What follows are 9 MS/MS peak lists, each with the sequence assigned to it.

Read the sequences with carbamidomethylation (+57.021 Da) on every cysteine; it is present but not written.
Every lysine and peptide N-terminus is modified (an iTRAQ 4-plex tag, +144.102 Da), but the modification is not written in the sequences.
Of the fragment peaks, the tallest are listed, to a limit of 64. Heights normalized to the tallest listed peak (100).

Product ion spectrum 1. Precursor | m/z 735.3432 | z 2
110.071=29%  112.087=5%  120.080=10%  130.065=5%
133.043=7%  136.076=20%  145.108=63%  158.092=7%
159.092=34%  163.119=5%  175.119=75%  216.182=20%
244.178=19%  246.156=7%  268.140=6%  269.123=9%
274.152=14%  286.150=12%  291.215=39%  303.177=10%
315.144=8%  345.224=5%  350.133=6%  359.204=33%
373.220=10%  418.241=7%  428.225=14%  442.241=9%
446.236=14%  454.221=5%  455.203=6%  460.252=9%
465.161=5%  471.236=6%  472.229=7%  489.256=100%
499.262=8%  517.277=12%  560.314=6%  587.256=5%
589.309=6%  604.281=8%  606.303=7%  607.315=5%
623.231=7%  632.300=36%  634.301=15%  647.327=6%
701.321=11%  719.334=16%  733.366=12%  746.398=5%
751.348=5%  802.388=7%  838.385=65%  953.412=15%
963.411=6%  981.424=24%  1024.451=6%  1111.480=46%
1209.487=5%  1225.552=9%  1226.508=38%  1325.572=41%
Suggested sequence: VDSADSFDWQR (confident, 99%)
Peak annotations:
110.071=29%[?]  112.087=5%[immonium R-NH3]  120.080=10%[immonium F]  130.065=5%[?]
133.043=7%[?]  136.076=20%[?]  145.108=63%[cleaved tag]  158.092=7%[y1-NH3]
159.092=34%[immonium W]  163.119=5%[?]  175.119=75%[y1]  216.182=20%[a1]
244.178=19%[b1]  246.156=7%[?]  268.140=6%[?]  269.123=9%[?]
274.152=14%[?]  286.150=12%[y2-NH3]  291.215=39%[?]  303.177=10%[y2]
315.144=8%[int WQ]  345.224=5%[?]  350.133=6%[int DSF]  359.204=33%[b2]
373.220=10%[?]  418.241=7%[a3]  428.225=14%[b3-H2O]  442.241=9%[?]
446.236=14%[b3]  454.221=5%[?]  455.203=6%[?]  460.252=9%[?]
465.161=5%[int DSFD]  471.236=6%[?]  472.229=7%[y3-NH3]  489.256=100%[y3]
499.262=8%[b4-H2O]  517.277=12%[b4]  560.314=6%[?]  587.256=5%[y4-NH3]
589.309=6%[?]  604.281=8%[y4]  606.303=7%[?]  607.315=5%[?]
623.231=7%[?]  632.300=36%[b5]  634.301=15%[?]  647.327=6%[?]
701.321=11%[b6-H2O]  719.334=16%[b6]  733.366=12%[?]  746.398=5%[?]
751.348=5%[y5]  802.388=7%[?]  838.385=65%[y6]  953.412=15%[y7]
963.411=6%[b8-H2O]  981.424=24%[b8]  1024.451=6%[y8]  1111.480=46%[y9]
1209.487=5%[y10-NH3]  1225.552=9%[?]  1226.508=38%[y10]  1325.572=41%[?]

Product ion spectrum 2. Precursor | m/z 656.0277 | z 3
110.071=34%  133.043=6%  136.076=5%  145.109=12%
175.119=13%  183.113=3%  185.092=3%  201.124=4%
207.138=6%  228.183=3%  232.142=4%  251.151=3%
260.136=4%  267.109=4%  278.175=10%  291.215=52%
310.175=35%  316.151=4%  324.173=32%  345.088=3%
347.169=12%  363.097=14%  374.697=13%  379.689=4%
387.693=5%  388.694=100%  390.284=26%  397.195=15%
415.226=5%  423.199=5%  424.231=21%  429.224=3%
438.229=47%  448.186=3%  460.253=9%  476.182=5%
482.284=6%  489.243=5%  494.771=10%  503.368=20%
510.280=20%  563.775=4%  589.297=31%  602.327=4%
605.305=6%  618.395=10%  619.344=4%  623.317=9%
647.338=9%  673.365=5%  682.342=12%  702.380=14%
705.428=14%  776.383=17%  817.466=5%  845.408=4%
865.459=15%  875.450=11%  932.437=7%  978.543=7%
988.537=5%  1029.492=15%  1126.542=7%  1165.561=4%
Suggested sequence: DHLHEVLLCSDLVK (confident, 99%)
Peak annotations:
110.071=34%[immonium H]  133.043=6%[immonium C(cam)]  136.076=5%[?]  145.109=12%[cleaved tag]
175.119=13%[?]  183.113=3%[?]  185.092=3%[?]  201.124=4%[?]
207.138=6%[?]  228.183=3%[?]  232.142=4%[a1]  251.151=3%[int HL]
260.136=4%[b1]  267.109=4%[int HE]  278.175=10%[?]  291.215=52%[y1]
310.175=35%[?]  316.151=4%[int SDL]  324.173=32%[b4++]  345.088=3%[int CSD-H2O]
347.169=12%[?]  363.097=14%[int CSD]  374.697=13%[?]  379.689=4%[b5-H2O++]
387.693=5%[?]  388.694=100%[b5++]  390.284=26%[y2]  397.195=15%[b2]
415.226=5%[?]  423.199=5%[?]  424.231=21%[y6-H2O++]  429.224=3%[b6-H2O++]
438.229=47%[b6++]  448.186=3%[?]  460.253=9%[?]  476.182=5%[int LCSD]
482.284=6%[a3]  489.243=5%[?]  494.771=10%[b7++]  503.368=20%[y3]
510.280=20%[b3]  563.775=4%[?]  589.297=31%[?]  602.327=4%[?]
605.305=6%[?]  618.395=10%[y4]  619.344=4%[a4]  623.317=9%[?]
647.338=9%[b4]  673.365=5%[?]  682.342=12%[?]  702.380=14%[?]
705.428=14%[y5]  776.383=17%[b5]  817.466=5%[?]  845.408=4%[?]
865.459=15%[y6]  875.450=11%[b6]  932.437=7%[?]  978.543=7%[y7]
988.537=5%[b7]  1029.492=15%[?]  1126.542=7%[?]  1165.561=4%[?]

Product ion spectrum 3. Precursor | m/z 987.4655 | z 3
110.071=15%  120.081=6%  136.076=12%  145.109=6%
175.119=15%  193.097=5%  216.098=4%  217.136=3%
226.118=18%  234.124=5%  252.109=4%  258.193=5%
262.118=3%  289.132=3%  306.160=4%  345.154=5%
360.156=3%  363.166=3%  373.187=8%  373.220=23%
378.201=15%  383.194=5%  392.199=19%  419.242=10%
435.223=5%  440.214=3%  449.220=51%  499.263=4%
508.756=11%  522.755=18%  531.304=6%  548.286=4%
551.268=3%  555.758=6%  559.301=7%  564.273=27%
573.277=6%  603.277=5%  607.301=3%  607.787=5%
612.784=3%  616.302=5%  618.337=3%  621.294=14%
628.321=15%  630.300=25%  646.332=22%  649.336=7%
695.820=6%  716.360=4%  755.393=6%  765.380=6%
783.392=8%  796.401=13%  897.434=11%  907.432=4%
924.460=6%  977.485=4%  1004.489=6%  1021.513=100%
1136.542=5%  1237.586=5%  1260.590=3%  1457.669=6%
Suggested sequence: LDWSHNFTNMLGYTDPQFTELMR (confident, 99%)
Peak annotations:
110.071=15%[immonium H]  120.081=6%[immonium F]  136.076=12%[immonium Y]  145.109=6%[cleaved tag]
175.119=15%[y1]  193.097=5%[?]  216.098=4%[int TN]  217.136=3%[?]
226.118=18%[int PQ]  234.124=5%[int NF-CO]  252.109=4%[int HN]  258.193=5%[b1]
262.118=3%[int NF]  289.132=3%[y2-NH3]  306.160=4%[y2]  345.154=5%[int NFT-H2O]
360.156=3%[?]  363.166=3%[int NFT]  373.187=8%[int PQF]  373.220=23%[b2]
378.201=15%[?]  383.194=5%[b5-H2O++]  392.199=19%[b5++]  419.242=10%[y3]
435.223=5%[int LGYT]  440.214=3%[b6-H2O++]  449.220=51%[b6++]  499.263=4%[?]
508.756=11%[?]  522.755=18%[b7++]  531.304=6%[a3]  548.286=4%[y4]
551.268=3%[?]  555.758=6%[?]  559.301=7%[b3]  564.273=27%[b8-H2O++]
573.277=6%[b8++]  603.277=5%[int PQFTE]  607.301=3%[?]  607.787=5%[?]
612.784=3%[?]  616.302=5%[?]  618.337=3%[a4]  621.294=14%[b9-H2O++]
628.321=15%[b4-H2O]  630.300=25%[b9++]  646.332=22%[b4]  649.336=7%[y5]
695.820=6%[b10++]  716.360=4%[int PQFTEL]  755.393=6%[a5]  765.380=6%[b5-H2O]
783.392=8%[b5]  796.401=13%[y6]  897.434=11%[b6]  907.432=4%[y7-NH3]
924.460=6%[y7]  977.485=4%[?]  1004.489=6%[y8-NH3]  1021.513=100%[y8]
1136.542=5%[y9]  1237.586=5%[y10]  1260.590=3%[?]  1457.669=6%[y12]

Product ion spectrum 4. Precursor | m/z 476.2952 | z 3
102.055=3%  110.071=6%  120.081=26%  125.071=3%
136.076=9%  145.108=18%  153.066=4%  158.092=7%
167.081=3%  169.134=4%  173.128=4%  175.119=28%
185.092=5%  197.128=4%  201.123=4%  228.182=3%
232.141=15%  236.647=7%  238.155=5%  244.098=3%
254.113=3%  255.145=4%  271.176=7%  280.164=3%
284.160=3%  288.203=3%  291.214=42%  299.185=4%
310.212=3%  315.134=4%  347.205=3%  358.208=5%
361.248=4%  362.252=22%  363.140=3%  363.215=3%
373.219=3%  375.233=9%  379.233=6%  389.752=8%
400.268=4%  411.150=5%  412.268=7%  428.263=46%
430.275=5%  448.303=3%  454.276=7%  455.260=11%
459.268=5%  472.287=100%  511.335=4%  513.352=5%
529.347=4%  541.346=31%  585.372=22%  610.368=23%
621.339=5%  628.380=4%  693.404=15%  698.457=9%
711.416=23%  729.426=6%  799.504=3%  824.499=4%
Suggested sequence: SPVLSTLLPSLR (confident, 99%)
Peak annotations:
102.055=3%[?]  110.071=6%[?]  120.081=26%[?]  125.071=3%[?]
136.076=9%[?]  145.108=18%[cleaved tag]  153.066=4%[?]  158.092=7%[y1-NH3]
167.081=3%[int PS-H2O]  169.134=4%[int PV-CO]  173.128=4%[int LS-CO]  175.119=28%[y1]
185.092=5%[int PS]  197.128=4%[int PV]  201.123=4%[int LS]  228.182=3%[?]
232.141=15%[b1]  236.647=7%[y4++]  238.155=5%[?]  244.098=3%[?]
254.113=3%[?]  255.145=4%[?]  271.176=7%[y2-NH3]  280.164=3%[?]
284.160=3%[?]  288.203=3%[y2]  291.214=42%[?]  299.185=4%[?]
310.212=3%[int PVL]  315.134=4%[?]  347.205=3%[?]  358.208=5%[y3-NH3]
361.248=4%[?]  362.252=22%[?]  363.140=3%[?]  363.215=3%[?]
373.219=3%[?]  375.233=9%[y3]  379.233=6%[?]  389.752=8%[?]
400.268=4%[a3]  411.150=5%[?]  412.268=7%[?]  428.263=46%[b3]
430.275=5%[?]  448.303=3%[?]  454.276=7%[y4-H2O]  455.260=11%[y4-NH3]
459.268=5%[?]  472.287=100%[y4]  511.335=4%[?]  513.352=5%[a4]
529.347=4%[?]  541.346=31%[b4]  585.372=22%[y5]  610.368=23%[b5-H2O]
621.339=5%[?]  628.380=4%[b5]  693.404=15%[?]  698.457=9%[y6]
711.416=23%[b6-H2O]  729.426=6%[b6]  799.504=3%[y7]  824.499=4%[b7-H2O]

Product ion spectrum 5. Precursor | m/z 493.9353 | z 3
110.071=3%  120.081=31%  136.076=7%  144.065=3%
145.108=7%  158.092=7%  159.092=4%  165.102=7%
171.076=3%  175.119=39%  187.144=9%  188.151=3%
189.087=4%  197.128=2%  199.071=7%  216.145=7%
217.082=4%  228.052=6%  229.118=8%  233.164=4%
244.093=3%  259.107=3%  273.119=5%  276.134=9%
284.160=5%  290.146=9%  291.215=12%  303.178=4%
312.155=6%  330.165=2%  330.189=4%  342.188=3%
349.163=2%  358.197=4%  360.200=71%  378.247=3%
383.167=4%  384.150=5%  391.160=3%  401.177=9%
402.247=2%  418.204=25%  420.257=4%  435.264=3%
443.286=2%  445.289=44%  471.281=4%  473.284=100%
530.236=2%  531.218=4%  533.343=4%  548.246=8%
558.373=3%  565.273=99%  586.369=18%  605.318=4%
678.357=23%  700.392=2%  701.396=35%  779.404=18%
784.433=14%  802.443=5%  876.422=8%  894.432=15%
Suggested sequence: ASGIIDTLFQDR (confident, 99%)
Peak annotations:
110.071=3%[?]  120.081=31%[immonium F]  136.076=7%[?]  144.065=3%[?]
145.108=7%[cleaved tag]  158.092=7%[y1-NH3]  159.092=4%[?]  165.102=7%[?]
171.076=3%[?]  175.119=39%[y1]  187.144=9%[?]  188.151=3%[a1]
189.087=4%[int DT-CO]  197.128=2%[?]  199.071=7%[int DT-H2O]  216.145=7%[b1]
217.082=4%[int DT]  228.052=6%[?]  229.118=8%[int ID]  233.164=4%[?]
244.093=3%[int QD]  259.107=3%[?]  273.119=5%[y2-NH3]  276.134=9%[int FQ]
284.160=5%[?]  290.146=9%[y2]  291.215=12%[?]  303.178=4%[b2]
312.155=6%[int IDT-H2O]  330.165=2%[int IDT]  330.189=4%[?]  342.188=3%[b3-H2O]
349.163=2%[?]  358.197=4%[?]  360.200=71%[b3]  378.247=3%[?]
383.167=4%[?]  384.150=5%[?]  391.160=3%[int FQD]  401.177=9%[y3-NH3]
402.247=2%[?]  418.204=25%[y3]  420.257=4%[?]  435.264=3%[?]
443.286=2%[?]  445.289=44%[a4]  471.281=4%[?]  473.284=100%[b4]
530.236=2%[?]  531.218=4%[?]  533.343=4%[?]  548.246=8%[y4-NH3]
558.373=3%[a5]  565.273=99%[y4]  586.369=18%[b5]  605.318=4%[?]
678.357=23%[y5]  700.392=2%[?]  701.396=35%[b6]  779.404=18%[y6]
784.433=14%[b7-H2O]  802.443=5%[b7]  876.422=8%[y7-H2O]  894.432=15%[y7]

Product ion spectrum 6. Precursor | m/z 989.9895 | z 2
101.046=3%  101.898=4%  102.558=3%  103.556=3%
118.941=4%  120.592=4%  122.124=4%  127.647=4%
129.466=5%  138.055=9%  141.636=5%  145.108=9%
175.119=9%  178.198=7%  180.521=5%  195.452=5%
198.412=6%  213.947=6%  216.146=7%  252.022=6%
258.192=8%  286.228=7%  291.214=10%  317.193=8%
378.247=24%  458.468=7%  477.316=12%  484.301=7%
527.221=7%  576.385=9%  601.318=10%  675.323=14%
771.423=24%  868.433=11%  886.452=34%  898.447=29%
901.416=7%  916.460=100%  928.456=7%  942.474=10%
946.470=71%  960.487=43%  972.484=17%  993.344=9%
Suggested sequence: ATWGDGGDNSPSNVVSK (probable, 90%)
Peak annotations:
101.046=3%[?]  101.898=4%[?]  102.558=3%[?]  103.556=3%[?]
118.941=4%[?]  120.592=4%[?]  122.124=4%[?]  127.647=4%[?]
129.466=5%[?]  138.055=9%[?]  141.636=5%[?]  145.108=9%[cleaved tag]
175.119=9%[?]  178.198=7%[?]  180.521=5%[?]  195.452=5%[?]
198.412=6%[?]  213.947=6%[?]  216.146=7%[b1]  252.022=6%[?]
258.192=8%[?]  286.228=7%[?]  291.214=10%[y1]  317.193=8%[b2]
378.247=24%[y2]  458.468=7%[?]  477.316=12%[y3]  484.301=7%[?]
527.221=7%[?]  576.385=9%[y4]  601.318=10%[?]  675.323=14%[b5]
771.423=24%[?]  868.433=11%[?]  886.452=34%[?]  898.447=29%[?]
901.416=7%[?]  916.460=100%[?]  928.456=7%[?]  942.474=10%[?]
946.470=71%[?]  960.487=43%[?]  972.484=17%[?]  993.344=9%[?]

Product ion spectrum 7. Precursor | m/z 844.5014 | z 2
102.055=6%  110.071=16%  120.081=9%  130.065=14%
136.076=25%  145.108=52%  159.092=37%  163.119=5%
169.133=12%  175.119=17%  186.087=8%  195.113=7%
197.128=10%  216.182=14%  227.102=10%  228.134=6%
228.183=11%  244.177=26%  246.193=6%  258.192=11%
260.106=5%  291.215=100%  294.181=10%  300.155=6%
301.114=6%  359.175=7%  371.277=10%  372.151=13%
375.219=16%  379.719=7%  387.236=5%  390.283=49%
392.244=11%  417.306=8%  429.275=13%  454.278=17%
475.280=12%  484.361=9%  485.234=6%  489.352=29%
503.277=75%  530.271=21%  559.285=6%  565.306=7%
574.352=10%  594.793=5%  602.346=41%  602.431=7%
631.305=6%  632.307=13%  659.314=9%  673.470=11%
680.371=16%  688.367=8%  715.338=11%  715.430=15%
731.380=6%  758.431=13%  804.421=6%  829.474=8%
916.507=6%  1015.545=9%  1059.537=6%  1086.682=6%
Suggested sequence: VMQVLNADAIVVK (confident, 99%)
Peak annotations:
102.055=6%[?]  110.071=16%[?]  120.081=9%[?]  130.065=14%[?]
136.076=25%[?]  145.108=52%[cleaved tag]  159.092=37%[?]  163.119=5%[?]
169.133=12%[?]  175.119=17%[?]  186.087=8%[int NA]  195.113=7%[?]
197.128=10%[?]  216.182=14%[a1]  227.102=10%[?]  228.134=6%[int QV]
228.183=11%[?]  244.177=26%[b1]  246.193=6%[?]  258.192=11%[?]
260.106=5%[int MQ]  291.215=100%[y1]  294.181=10%[?]  300.155=6%[int DAI]
301.114=6%[int NAD]  359.175=7%[int MQV]  371.277=10%[?]  372.151=13%[int NADA]
375.219=16%[b2]  379.719=7%[?]  387.236=5%[?]  390.283=49%[y2]
392.244=11%[?]  417.306=8%[?]  429.275=13%[?]  454.278=17%[?]
475.280=12%[a3]  484.361=9%[?]  485.234=6%[?]  489.352=29%[y3]
503.277=75%[b3]  530.271=21%[?]  559.285=6%[?]  565.306=7%[?]
574.352=10%[a4]  594.793=5%[?]  602.346=41%[b4]  602.431=7%[y4]
631.305=6%[?]  632.307=13%[?]  659.314=9%[?]  673.470=11%[y5]
680.371=16%[?]  688.367=8%[?]  715.338=11%[?]  715.430=15%[b5]
731.380=6%[?]  758.431=13%[?]  804.421=6%[?]  829.474=8%[b6]
916.507=6%[?]  1015.545=9%[b8]  1059.537=6%[?]  1086.682=6%[?]

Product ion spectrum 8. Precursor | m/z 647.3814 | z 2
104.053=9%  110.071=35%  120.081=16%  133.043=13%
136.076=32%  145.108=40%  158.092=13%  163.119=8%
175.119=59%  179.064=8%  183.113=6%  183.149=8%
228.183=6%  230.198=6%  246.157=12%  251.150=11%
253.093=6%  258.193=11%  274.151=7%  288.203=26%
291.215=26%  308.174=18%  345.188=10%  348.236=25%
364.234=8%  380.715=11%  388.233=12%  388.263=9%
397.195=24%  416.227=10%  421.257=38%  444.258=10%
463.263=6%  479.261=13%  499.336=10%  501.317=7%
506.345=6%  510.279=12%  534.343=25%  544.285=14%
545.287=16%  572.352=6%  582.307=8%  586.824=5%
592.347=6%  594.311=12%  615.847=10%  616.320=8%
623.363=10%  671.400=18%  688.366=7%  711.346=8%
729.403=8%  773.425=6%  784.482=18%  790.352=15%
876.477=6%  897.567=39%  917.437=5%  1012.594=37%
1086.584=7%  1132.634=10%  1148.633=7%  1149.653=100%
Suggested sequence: HDIIHLFVR (confident, 99%)
Peak annotations:
104.053=9%[?]  110.071=35%[immonium H]  120.081=16%[immonium F]  133.043=13%[?]
136.076=32%[?]  145.108=40%[cleaved tag]  158.092=13%[y1-NH3]  163.119=8%[?]
175.119=59%[y1]  179.064=8%[?]  183.113=6%[?]  183.149=8%[?]
228.183=6%[?]  230.198=6%[?]  246.157=12%[?]  251.150=11%[?]
253.093=6%[?]  258.193=11%[?]  274.151=7%[?]  288.203=26%[?]
291.215=26%[?]  308.174=18%[?]  345.188=10%[?]  348.236=25%[?]
364.234=8%[int IIH]  380.715=11%[b5++]  388.233=12%[?]  388.263=9%[?]
397.195=24%[b2]  416.227=10%[?]  421.257=38%[y3]  444.258=10%[?]
463.263=6%[?]  479.261=13%[int DIIH]  499.336=10%[?]  501.317=7%[?]
506.345=6%[?]  510.279=12%[b3]  534.343=25%[y4]  544.285=14%[?]
545.287=16%[?]  572.352=6%[?]  582.307=8%[?]  586.824=5%[?]
592.347=6%[?]  594.311=12%[?]  615.847=10%[?]  616.320=8%[?]
623.363=10%[b4]  671.400=18%[y5]  688.366=7%[?]  711.346=8%[?]
729.403=8%[?]  773.425=6%[?]  784.482=18%[y6]  790.352=15%[?]
876.477=6%[?]  897.567=39%[y7]  917.437=5%[?]  1012.594=37%[y8]
1086.584=7%[?]  1132.634=10%[?]  1148.633=7%[?]  1149.653=100%[?]

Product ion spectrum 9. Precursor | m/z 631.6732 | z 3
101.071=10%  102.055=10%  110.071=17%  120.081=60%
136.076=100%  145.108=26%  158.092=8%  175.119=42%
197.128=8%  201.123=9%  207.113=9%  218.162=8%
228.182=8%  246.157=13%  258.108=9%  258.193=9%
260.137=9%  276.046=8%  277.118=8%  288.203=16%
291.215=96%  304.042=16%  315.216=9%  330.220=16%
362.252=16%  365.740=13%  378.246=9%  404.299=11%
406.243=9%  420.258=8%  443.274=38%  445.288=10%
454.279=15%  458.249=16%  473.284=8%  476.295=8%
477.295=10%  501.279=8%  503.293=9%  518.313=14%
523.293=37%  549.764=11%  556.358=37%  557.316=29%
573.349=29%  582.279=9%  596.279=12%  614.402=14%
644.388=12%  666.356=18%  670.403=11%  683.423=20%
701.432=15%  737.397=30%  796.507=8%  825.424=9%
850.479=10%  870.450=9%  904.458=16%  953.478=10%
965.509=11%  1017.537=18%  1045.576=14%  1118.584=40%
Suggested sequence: QNAVLQAAQDDLGHLR (probable, 90%)
Peak annotations:
101.071=10%[immonium Q]  102.055=10%[?]  110.071=17%[immonium H]  120.081=60%[?]
136.076=100%[?]  145.108=26%[cleaved tag]  158.092=8%[y1-NH3]  175.119=42%[y1]
197.128=8%[?]  201.123=9%[?]  207.113=9%[?]  218.162=8%[?]
228.182=8%[?]  246.157=13%[?]  258.108=9%[?]  258.193=9%[?]
260.137=9%[?]  276.046=8%[?]  277.118=8%[?]  288.203=16%[y2]
291.215=96%[?]  304.042=16%[?]  315.216=9%[?]  330.220=16%[?]
362.252=16%[?]  365.740=13%[?]  378.246=9%[?]  404.299=11%[?]
406.243=9%[?]  420.258=8%[?]  443.274=38%[?]  445.288=10%[?]
454.279=15%[?]  458.249=16%[b3]  473.284=8%[?]  476.295=8%[?]
477.295=10%[?]  501.279=8%[?]  503.293=9%[?]  518.313=14%[?]
523.293=37%[?]  549.764=11%[?]  556.358=37%[?]  557.316=29%[b4]
573.349=29%[?]  582.279=9%[?]  596.279=12%[?]  614.402=14%[?]
644.388=12%[?]  666.356=18%[?]  670.403=11%[b5]  683.423=20%[?]
701.432=15%[?]  737.397=30%[?]  796.507=8%[?]  825.424=9%[y7]
850.479=10%[?]  870.450=9%[?]  904.458=16%[?]  953.478=10%[y8]
965.509=11%[?]  1017.537=18%[?]  1045.576=14%[?]  1118.584=40%[?]

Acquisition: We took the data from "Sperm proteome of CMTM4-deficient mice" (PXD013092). The sample was obtained from Mus musculus. Experimental condition: material: sperm; itraq mix: Cmtm4 knockout and wild type. Cleaved with trypsin. The instrument was Q Exactive.